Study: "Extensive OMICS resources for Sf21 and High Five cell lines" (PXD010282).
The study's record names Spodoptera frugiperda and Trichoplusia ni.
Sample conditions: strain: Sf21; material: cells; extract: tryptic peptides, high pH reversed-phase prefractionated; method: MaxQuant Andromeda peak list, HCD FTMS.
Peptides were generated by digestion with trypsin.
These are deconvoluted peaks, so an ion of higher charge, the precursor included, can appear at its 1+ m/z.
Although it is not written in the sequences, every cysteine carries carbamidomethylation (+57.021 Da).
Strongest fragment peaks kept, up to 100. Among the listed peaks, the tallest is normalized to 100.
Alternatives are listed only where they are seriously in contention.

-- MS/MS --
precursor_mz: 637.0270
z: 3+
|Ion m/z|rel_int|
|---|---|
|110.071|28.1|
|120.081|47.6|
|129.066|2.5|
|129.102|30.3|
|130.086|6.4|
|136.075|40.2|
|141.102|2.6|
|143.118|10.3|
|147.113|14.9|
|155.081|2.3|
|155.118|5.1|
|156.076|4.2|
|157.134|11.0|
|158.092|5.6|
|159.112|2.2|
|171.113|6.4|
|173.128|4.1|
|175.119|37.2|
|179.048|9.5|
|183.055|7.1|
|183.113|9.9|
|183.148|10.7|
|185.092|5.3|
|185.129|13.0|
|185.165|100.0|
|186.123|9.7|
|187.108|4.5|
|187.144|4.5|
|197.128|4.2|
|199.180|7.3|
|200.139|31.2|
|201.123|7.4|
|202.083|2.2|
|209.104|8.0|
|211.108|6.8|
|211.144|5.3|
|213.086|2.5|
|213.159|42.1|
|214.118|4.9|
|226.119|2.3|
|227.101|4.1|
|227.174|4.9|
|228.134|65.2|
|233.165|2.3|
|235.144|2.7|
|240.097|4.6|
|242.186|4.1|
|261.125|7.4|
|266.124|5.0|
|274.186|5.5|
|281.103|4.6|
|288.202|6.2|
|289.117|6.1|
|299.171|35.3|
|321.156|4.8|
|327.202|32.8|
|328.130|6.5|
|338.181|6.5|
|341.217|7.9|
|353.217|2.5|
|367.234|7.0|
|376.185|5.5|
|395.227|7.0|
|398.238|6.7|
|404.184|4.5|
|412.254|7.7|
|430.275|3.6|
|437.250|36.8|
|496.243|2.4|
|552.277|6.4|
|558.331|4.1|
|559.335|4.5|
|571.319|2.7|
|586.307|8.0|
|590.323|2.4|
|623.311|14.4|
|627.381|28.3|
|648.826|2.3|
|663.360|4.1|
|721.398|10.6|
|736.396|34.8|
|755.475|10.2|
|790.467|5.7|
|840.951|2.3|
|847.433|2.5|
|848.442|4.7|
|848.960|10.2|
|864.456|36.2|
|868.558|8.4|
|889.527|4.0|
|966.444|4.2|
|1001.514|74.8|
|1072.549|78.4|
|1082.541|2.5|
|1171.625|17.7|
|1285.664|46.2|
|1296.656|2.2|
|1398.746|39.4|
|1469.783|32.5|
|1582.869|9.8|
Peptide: VLNLALNVAHQLADVYR [99%]
Mods: none
Monoisotopic mass: 1908.0581 Da
Precursor error: +0.5 ppm
Share of listed intensity explained: 70%
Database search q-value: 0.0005
Order not fixed by the main ion series: V1-L2
Assignments:
110.07: H immonium
136.08: Y immonium
143.12: internal VA-CO
157.13: internal LA-CO
158.09: y1-NH3
171.11: internal VA
175.12: y1
185.13: internal LA
185.17: a2
186.12: internal NV-CO
200.14: internal LN-CO
209.10: internal AH
213.16: b2
214.12: internal NV
228.13: internal LN
266.12: internal HQ
299.17: internal NLA
321.16: y2-NH3
327.20: b3
338.18: y2
341.22: internal LNL
398.24: internal ALNV
412.25: internal LNLA
437.25: y3
552.28: y4
623.31: y5
736.40: y6
847.43: y7-NH3
848.96: y15 2+
864.46: y7
1001.51: y8
1072.55: y9
1171.63: y10
1285.66: y11
1398.75: y12
1469.78: y13
1582.87: y14